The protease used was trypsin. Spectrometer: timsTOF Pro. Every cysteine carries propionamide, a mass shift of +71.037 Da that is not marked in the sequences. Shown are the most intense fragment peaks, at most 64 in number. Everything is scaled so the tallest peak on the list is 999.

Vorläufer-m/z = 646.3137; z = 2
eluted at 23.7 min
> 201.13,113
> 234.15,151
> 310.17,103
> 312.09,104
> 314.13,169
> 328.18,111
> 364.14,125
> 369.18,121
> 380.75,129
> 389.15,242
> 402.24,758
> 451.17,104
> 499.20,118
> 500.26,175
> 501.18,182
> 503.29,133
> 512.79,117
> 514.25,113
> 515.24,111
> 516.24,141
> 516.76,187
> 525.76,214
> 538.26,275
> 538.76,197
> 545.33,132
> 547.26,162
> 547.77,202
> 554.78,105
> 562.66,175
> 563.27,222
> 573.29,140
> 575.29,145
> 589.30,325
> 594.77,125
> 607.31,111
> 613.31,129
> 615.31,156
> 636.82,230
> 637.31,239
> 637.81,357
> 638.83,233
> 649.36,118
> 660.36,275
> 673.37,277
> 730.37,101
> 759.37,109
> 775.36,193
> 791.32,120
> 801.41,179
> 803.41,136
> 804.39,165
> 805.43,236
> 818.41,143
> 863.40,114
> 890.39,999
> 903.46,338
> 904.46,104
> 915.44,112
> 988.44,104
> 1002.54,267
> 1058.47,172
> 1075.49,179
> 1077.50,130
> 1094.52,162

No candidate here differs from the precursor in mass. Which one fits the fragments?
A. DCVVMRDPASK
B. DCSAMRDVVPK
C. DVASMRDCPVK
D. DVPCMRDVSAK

A fits best.

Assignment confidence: very strong
Fragment ions: y2 at 234.15; y6-18^2 at 328.18; b3 at 389.15; y4 at 402.24; precursor-18^2 at 637.31; precursor-17^2 at 637.81; y6 at 673.37; b6 at 775.36; y7 at 804.39; b7 at 890.39; y8 at 903.46; y9 at 1002.54; b9 at 1058.47